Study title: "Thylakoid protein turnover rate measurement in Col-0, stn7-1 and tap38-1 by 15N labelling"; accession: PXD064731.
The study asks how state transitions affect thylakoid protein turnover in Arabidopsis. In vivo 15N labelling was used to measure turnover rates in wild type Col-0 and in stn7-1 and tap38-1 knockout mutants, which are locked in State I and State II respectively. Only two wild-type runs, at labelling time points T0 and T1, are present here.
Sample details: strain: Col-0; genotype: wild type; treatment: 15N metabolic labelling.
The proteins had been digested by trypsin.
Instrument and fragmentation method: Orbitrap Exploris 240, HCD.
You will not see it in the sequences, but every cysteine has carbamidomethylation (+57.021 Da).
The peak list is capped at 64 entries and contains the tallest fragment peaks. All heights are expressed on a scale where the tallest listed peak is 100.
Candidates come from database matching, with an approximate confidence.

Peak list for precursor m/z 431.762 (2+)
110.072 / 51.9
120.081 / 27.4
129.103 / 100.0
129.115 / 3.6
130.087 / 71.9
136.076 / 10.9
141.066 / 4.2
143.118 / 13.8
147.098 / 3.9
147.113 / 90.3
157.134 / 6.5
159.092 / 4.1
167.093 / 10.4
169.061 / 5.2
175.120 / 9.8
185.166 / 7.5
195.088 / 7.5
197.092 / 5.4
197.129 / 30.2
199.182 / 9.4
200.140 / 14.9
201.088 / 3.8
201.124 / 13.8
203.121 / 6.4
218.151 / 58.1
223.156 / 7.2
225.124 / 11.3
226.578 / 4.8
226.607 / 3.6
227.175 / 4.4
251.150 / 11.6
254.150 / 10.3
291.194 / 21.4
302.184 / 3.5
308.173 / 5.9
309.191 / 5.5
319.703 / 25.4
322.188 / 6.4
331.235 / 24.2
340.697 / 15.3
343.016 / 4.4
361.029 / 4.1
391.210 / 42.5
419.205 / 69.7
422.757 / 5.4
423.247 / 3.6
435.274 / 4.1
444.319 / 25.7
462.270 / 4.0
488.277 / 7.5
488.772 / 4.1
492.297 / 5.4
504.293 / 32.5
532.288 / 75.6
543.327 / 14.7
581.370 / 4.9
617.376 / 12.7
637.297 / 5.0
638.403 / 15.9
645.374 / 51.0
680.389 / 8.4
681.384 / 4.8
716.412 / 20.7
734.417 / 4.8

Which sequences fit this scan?
[Gln->pyro-Glu]-QLGHLLAK
Certainty: very high, 99%
Not ruled out: none close

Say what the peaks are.
imm(H) 110.07 | y1-18 129.10 | y1-17 130.09 | y1 147.11 | internal-GH-28 167.09 | internal-GH 195.09 | a2 197.13 | internal-LL-28 199.18 | y2-18 200.14 | y2-17 201.12 | y2 218.15 | internal-HL-28 223.16 | b2 225.12 | internal-LL 227.18 | internal-HL 251.15 | a3 254.15 | y5^2+ 291.19 | internal-LGH 308.17 | y6^2+ 319.70 | y3 331.24 | a4 391.21 | b4 419.21 | parent-18^2+ 422.76 | parent-17^2+ 423.25 | internal-HLLA 435.27 | y4 444.32 | a5 504.29 | b5 532.29 | a6 617.38 | y6 638.40 | b6 645.37 | b7 716.41

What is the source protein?
Inorganic phosphate transporter 2-1, chloroplastic (PHT2-1, Q38954), residues 378 to 385; the same sequence is also encoded elsewhere (other genes: 3).

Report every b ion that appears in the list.
b2, b4, b5, b6 and b7.

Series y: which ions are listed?
y1, y2, y3, y4, y5 and y6.